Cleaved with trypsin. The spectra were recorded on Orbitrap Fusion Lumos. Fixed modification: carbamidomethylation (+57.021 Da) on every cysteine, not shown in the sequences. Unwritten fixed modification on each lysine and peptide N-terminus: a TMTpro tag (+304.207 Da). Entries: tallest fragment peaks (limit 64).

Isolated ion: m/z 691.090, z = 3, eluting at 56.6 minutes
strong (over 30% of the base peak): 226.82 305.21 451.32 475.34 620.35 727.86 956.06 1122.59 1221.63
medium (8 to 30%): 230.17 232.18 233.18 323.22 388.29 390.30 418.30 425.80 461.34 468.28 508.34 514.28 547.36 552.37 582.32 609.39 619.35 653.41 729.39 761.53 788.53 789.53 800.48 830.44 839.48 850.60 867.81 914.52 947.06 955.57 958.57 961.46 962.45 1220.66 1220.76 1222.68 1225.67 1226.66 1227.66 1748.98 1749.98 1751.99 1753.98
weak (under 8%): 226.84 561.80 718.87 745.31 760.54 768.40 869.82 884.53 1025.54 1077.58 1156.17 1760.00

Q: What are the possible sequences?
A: LKVPGETQ[Deamidated]TGK - 0.98

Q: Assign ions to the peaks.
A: 1122.59 is y8; 475.34 is b3^2+; 451.32 is y1; 305.21 is tag ion; 418.30 is b1; 425.80 is b2^2+; 508.34 is y2; 850.60 is b2; 609.39 is y3; 839.48 is y5; 390.30 is a1; 552.37 is b5^2+; 561.80 is y8^2+; 1025.54 is y7

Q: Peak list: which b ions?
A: b1, b2, b3 and b5.

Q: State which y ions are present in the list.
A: y1, y2, y3, y5, y7 and y8.

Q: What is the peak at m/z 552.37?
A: m/z: 552.37 | Ion: b5^2+ | Description: the first 5 residues (LKVPG), charge 2+

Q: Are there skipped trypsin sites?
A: The sequence shows 1: after K2.